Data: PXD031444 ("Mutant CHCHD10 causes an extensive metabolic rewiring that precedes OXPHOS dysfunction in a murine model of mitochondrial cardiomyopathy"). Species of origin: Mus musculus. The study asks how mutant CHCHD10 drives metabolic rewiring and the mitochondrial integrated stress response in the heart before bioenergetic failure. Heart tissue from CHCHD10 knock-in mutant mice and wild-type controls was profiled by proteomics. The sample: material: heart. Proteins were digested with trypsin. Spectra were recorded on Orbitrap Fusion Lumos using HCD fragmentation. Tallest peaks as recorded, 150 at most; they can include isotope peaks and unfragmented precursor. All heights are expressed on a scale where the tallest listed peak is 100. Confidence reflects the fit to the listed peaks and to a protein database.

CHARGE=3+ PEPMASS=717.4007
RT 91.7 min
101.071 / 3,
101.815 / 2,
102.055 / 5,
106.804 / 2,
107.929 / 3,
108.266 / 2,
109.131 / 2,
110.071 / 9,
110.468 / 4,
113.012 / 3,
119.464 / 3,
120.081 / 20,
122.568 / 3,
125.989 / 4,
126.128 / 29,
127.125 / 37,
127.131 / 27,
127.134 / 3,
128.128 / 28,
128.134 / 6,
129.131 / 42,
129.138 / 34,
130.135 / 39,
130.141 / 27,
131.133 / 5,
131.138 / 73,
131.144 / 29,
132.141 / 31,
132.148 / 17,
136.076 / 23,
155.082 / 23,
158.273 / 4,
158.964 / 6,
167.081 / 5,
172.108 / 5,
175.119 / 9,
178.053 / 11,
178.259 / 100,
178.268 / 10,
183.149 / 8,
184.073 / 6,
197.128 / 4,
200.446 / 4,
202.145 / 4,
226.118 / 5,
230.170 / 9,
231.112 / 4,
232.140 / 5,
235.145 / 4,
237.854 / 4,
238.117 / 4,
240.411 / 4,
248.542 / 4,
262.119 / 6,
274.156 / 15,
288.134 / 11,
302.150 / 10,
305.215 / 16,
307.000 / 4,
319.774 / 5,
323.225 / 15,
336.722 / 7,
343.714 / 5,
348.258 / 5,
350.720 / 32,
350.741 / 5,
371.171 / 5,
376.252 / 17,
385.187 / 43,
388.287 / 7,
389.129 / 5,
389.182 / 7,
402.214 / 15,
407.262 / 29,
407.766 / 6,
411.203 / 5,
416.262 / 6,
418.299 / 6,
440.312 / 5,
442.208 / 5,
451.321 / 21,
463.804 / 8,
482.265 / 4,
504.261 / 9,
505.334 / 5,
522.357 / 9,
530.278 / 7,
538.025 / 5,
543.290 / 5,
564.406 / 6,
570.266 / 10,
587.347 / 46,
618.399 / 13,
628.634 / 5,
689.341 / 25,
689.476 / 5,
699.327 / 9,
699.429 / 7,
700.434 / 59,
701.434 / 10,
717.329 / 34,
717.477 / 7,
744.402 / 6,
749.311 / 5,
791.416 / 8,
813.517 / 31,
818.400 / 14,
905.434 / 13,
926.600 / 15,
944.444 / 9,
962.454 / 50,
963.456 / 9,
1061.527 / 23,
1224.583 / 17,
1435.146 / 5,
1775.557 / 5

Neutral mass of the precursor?
2149.180 Da, obtained as 3 × (m/z − 1.00728).

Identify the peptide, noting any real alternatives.
(tmtpro)-APNILLYVGSGSEEALGR
Estimated probability: 99%
Runners-up: none in contention

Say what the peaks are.
ion	m/z
immonium E	102.06
reporter ion	126.13
reporter ion	127.13
reporter ion	127.13
reporter ion	127.13
reporter ion	128.13
reporter ion	128.13
reporter ion	129.13
reporter ion	129.14
reporter ion	130.14
reporter ion	130.14
reporter ion	131.13
reporter ion	131.14
reporter ion	131.14
reporter ion	132.14
reporter ion	132.15
immonium Y	136.08
y1	175.12
y2	232.14
whole tag	305.22
a1	348.26
b1	376.25
y4	416.26
b3	587.35
b4	700.43
b4+i	701.43
b5	813.52
y8	818.40
y9	905.43
b6	926.60
y10-H2O	944.44
y10	962.45
y10+i	963.46
y11	1061.53
y12	1224.58

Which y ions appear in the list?
y1, y2, y4, y8, y9, y10, y11 and y12.